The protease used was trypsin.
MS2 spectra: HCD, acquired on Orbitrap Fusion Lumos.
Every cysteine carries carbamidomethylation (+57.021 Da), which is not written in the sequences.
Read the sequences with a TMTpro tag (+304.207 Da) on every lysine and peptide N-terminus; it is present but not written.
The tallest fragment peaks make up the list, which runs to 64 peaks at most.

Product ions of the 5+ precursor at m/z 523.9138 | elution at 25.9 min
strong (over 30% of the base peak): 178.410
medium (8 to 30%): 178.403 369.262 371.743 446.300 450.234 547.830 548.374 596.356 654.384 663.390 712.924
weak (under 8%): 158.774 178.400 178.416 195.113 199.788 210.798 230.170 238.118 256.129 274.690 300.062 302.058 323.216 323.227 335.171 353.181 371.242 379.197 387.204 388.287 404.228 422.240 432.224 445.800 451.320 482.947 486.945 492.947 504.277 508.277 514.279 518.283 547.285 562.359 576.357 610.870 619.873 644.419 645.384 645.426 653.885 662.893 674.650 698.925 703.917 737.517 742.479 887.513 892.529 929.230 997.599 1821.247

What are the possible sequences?
KPGPYSSVPPPSAPPPK
P(correct): 0.99

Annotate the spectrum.
451.320 is y1+, 548.374 is y2+, 274.690 is y2++, 645.426 is y3+, 323.216 is y3++, 742.479 is y4+, 371.743 is y4++, 997.599 is y7+, 547.830 is y8++, 596.356 is y9++, 737.517 is b1+, 369.262 is b1++, 446.300 is b3++, 576.357 is b5++, 619.873 is b6++, 663.390 is b7++, 712.924 is b8++, 610.870 is b6-H2O++, 654.384 is b7-H2O++, 703.917 is b8-H2O++, 195.113 is internal-PP, 238.118 is internal-PSA-H2O, 256.129 is internal-PSA, 353.181 is internal-PPSA, 379.197 is internal-PPPS, 450.234 is internal-PPPSA, 547.285 is internal-PPPSAP

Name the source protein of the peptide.
Nucleolar and coiled-body phosphoprotein 1 (NOLC1, Q14978), residues 285 to 301.